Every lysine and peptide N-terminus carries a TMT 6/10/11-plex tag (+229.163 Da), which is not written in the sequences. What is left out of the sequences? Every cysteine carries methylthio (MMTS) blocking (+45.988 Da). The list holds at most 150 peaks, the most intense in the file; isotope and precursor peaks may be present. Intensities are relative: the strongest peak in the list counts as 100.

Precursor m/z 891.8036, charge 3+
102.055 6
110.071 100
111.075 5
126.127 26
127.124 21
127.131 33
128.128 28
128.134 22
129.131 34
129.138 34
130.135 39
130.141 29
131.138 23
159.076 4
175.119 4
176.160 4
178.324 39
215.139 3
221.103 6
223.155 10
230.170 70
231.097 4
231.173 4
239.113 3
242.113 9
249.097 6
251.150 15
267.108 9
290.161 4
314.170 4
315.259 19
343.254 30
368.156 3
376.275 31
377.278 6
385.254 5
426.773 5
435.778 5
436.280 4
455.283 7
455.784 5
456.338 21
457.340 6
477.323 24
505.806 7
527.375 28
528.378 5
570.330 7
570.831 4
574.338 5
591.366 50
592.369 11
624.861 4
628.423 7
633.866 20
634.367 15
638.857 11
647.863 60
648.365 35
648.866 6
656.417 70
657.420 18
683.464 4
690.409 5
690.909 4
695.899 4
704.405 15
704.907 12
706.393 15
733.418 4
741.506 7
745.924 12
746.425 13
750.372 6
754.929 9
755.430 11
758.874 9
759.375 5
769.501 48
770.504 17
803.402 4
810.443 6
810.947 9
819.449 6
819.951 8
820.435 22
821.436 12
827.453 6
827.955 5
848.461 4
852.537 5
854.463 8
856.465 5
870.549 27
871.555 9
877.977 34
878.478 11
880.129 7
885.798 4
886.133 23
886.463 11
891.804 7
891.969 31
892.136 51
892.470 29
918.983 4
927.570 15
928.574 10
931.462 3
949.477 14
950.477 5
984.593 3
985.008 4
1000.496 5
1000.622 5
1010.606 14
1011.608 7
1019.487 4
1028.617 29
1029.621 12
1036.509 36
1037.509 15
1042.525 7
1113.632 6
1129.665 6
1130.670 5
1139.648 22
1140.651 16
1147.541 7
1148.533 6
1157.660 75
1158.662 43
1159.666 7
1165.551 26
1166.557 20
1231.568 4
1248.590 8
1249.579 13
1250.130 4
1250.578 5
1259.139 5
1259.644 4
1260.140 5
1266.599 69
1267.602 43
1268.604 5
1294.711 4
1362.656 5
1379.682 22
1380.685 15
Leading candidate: ILAQ(deam)ITGTEHLTESENDNTK, probability 99%
Modifications: deamidation on Q4; Calculated monoisotopic mass: 2672.3910 Da; Precursor mass error: -0.8 ppm; Share of listed intensity explained: 82%; Backbone bonds with an ion: 19 of 19; Protein: PDZ and LIM domain protein 5 (Pdlim5, Q8CI51); Protein positions: 285-304; Observed mass: 2672.389 Da
Fragment ions:
102.055 Imm-E
110.071 Imm-H
111.075 Imm-H isotope
126.127 tag reporter
127.124 tag reporter
127.131 tag reporter
128.128 tag reporter
128.134 tag reporter
129.131 tag reporter
129.138 tag reporter
130.135 tag reporter
130.141 tag reporter
131.138 tag reporter
159.076 TG internal
215.139 IT internal
223.155 HL-28 internal
230.170 tag ion
231.097 TE internal
231.173 tag ion isotope
239.113 EH-28 internal
249.097 EH-18 internal
251.150 HL internal
267.108 EH internal
314.170 LAQ(deam) internal
315.259 a1
343.254 b1
368.156 TEH internal
376.275 y1
377.278 y1 isotope
456.338 b2
457.340 b2 isotope
477.323 y2
527.375 b3
528.378 b3 isotope
574.338 y3-17
591.366 y3
592.369 y3 isotope
628.423 a4
638.857 b10-18^2+
647.863 b10^2+
648.365 b10^2+ isotope
648.866 b10^2+ 2nd isotope
656.417 b4
657.420 b4 isotope
704.405 b11^2+
704.907 b11^2+ isotope
706.393 y4
741.506 a5
745.924 b12-18^2+
746.425 b12-18^2+ isotope
754.929 b12^2+
755.430 b12^2+ isotope
758.874 y11^2+
759.375 y11^2+ isotope
769.501 b5
770.504 b5 isotope
803.402 y5-17
810.443 b13-18^2+
810.947 b13-18^2+ isotope
819.449 b13^2+
819.951 b13^2+ isotope
820.435 y5
821.436 y5 isotope
852.537 b6-18
870.549 b6
871.555 b6 isotope
885.798 p-18^3+
886.133 p-17^3+
886.463 p-17^3+ isotope
891.804 p^3+
927.570 b7
928.574 b7 isotope
931.462 y6-18
949.477 y6
950.477 y6 isotope
1000.496 y16-18^2+
1000.622 a8
1010.606 b8-18
1011.608 b8-18 isotope
1019.487 y7-17
1028.617 b8
1029.621 b8 isotope
1036.509 y7
1037.509 y7 isotope
1129.665 a9
1130.670 a9 isotope
1139.648 b9-18
1140.651 b9-18 isotope
1147.541 y8-18
1157.660 b9
1158.662 b9 isotope
1159.666 b9 2nd isotope
1165.551 y8
1166.557 y8 isotope
1248.590 y9-18
1249.579 y9-17
1250.578 y9-17 isotope
1266.599 y9
1267.602 y9 isotope
1268.604 y9 2nd isotope
1294.711 b10
1362.656 y10-17
1379.682 y10
1380.685 y10 isotope

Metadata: Species: Mus musculus. Sample details: strain: C57BL/6J; material: quadriceps muscle; extract: TiO2 phosphopeptide enrichment (acetyl-lysine flow-through); sex: female; mixed groups: young, aged, aged + Corylin, pooled reference. Digestion enzyme: trypsin. The spectra were recorded on Orbitrap Fusion Lumos.